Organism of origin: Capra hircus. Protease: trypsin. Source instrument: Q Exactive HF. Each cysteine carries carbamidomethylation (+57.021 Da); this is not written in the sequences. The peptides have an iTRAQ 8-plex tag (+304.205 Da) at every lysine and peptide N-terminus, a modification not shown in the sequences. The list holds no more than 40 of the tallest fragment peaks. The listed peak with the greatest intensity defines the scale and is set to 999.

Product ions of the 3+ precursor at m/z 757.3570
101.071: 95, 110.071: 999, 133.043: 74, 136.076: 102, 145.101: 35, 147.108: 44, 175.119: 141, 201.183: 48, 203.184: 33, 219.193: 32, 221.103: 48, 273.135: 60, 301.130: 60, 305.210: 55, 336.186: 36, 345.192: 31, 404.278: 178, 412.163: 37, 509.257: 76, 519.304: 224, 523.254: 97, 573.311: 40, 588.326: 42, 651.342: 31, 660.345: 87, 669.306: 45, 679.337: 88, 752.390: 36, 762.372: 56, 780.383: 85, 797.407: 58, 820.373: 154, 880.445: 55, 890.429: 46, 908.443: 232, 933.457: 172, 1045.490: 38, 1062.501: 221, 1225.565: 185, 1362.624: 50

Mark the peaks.
175.12 = y1 +R, 573.31 = y5, 660.35 = y6 +S, 820.37 = y7 +C, 933.46 = y8 +L, 1062.50 = y9 +E, 1225.57 = y10 +Y, 1362.62 = y11 +H, 404.28 = b1 +V, 519.30 = b2 +D, 679.34 = b3 +C, 780.38 = b4 +T, 908.44 = b5 +Q, 1045.49 = b6 +H, 523.25 = b6 2+, 669.31 = b8 2+ +YE, 762.37 = b4-H2O, 890.43 = b5-H2O, 651.34 = a3, 752.39 = a4, 880.45 = a5, 273.14 = internal-HY-CO, 301.13 = internal-HY, 101.07 = imm(Q), 110.07 = imm(H), 133.04 = imm(C(cam)), 136.08 = imm(Y), 305.21 = tag ion

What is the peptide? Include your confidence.
VDCTQHYELCSGNQVR 0.99

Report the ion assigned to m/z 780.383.
The signal at m/z 780.383 is annotated b4: the first 4 residues (VDCT), charge 1+.

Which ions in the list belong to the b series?
b1, b2, b3, b4, b5, b6 and b8.

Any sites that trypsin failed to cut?
Zero missed sites.